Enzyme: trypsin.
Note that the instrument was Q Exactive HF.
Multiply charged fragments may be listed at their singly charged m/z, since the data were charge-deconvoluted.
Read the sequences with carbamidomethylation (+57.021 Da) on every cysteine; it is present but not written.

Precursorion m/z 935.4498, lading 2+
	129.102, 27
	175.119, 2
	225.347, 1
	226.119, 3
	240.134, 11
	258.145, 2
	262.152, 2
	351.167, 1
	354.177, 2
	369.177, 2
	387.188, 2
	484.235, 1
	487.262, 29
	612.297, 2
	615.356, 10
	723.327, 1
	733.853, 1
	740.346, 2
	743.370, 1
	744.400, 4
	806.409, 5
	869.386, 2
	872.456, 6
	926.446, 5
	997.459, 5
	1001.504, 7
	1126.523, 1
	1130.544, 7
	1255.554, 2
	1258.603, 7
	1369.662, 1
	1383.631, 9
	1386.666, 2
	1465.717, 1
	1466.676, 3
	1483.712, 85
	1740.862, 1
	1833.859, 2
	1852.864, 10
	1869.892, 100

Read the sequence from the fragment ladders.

The neutral mass is 1868.885 Da for the 2+ precursor at m/z 935.4498.

y series, read from the C-terminus, beginning at water plus a proton (19.018):
y1 175.119: +156.101 = R
y2 262.152: +87.033 = S
y4 487.262: +225.110 = a gap that fits P + Q (order open)
y5 615.356: +128.094 = K
y6 744.400: +129.044 = E
y7 872.456: +128.056 = Q
y8 1001.504: +129.048 = E
y9 1130.544: +129.040 = E
y10 1258.603: +128.059 = Q
y11 1386.666: +128.063 = Q
y12 1483.712: +97.046 = P
y14 1740.862: +257.150 = a gap that fits E + K, or R + T (order open)
The whole peptide (MH+) lies 129.03 above the last y ion, matching maybe E

In the b series, reading runs from the N-terminus and begins at a proton (1.007):
b? 387.188: +386.181 = a gap (residues unknown)
b? 484.235: +97.047 = P
b? 612.297: +128.062 = Q
b? 740.346: +128.049 = Q
b? 869.386: +129.040 = E
b? 1383.631: +514.245 = a gap (residues unknown)

What the steps support is [129.03 Da][257.150 Da]PQQEEQEK[225.110 Da]SR; they leave the rest open.

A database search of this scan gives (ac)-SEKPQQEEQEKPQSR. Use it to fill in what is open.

- (ac)-S: calculated 129.043, observed 129.03
- EK: calculated 257.138, observed 257.150
- PQ: calculated 225.111, observed 225.110
Peptide mass: 1868.886 Da (calculated).

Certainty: 99%
Peak labels:
- y1, 175.119
- internal PQ, 226.119
- internal EK-H2O, 240.134
- internal EK, 258.145
- y2, 262.152
- internal PQQ, 354.177
- b3-H2O, 369.177
- b3, 387.188
- b4, 484.235
- y4, 487.262
- b5, 612.297
- y5, 615.356
- b6-NH3, 723.327
- y12-NH3²⁺, 733.853
- b6, 740.346
- y6, 744.400
- y13²⁺, 806.409
- b7, 869.386
- y7, 872.456
- precursor-H2O²⁺, 926.446
- y8, 1001.504
- b9, 1126.523
- y9, 1130.544
- b10, 1255.554
- y10, 1258.603
- b11, 1383.631
- y11, 1386.666
- y12-H2O, 1465.717
- y12-NH3, 1466.676
- y12, 1483.712
- y14, 1740.862
- precursor, 1869.892